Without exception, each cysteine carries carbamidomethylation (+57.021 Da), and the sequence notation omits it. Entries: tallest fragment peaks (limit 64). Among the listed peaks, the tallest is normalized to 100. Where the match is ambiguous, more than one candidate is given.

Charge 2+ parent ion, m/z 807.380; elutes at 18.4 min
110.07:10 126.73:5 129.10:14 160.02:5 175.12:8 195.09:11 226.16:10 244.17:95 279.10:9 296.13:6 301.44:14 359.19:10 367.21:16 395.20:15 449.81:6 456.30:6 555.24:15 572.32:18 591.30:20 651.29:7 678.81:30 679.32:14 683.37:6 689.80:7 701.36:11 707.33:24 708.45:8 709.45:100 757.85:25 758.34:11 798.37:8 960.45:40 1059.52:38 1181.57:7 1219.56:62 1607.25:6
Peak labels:
175.12 → y1 +R
572.32 → y6
701.36 → y7 +E
960.45 → y9 +CV
1059.52 → y10 +V
1219.56 → y11 +C
678.81 → y12++ +H
707.33 → y13++ +G
757.85 → y14++ +T
395.20 → b4
555.24 → b5 +C
367.21 → a4
798.37 → precursor-H2O++
195.09 → GH internal
110.07 → H immonium
What it could be:
1) VTGHCVCVEGVSGPR | confident
Elemental formula: C65H108N22O22S2 | Theoretical neutral mass: 1612.7450 Da | Explained intensity: 47% | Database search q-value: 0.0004 | From protein: Laminin subunit beta-1 (lamb1a, Q8JHV7) | Neutral mass: 1612.745 Da | Order not fixed by the main ion series: C7-V8, G10-P14

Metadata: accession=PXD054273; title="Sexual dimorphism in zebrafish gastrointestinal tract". Species sampled: Danio rerio. Recorded for this sample: material: gastrointestinal tract. The proteins underwent trypsin digestion. The measurements used Q Exactive HF as the mass spectrometer and HCD for fragmentation.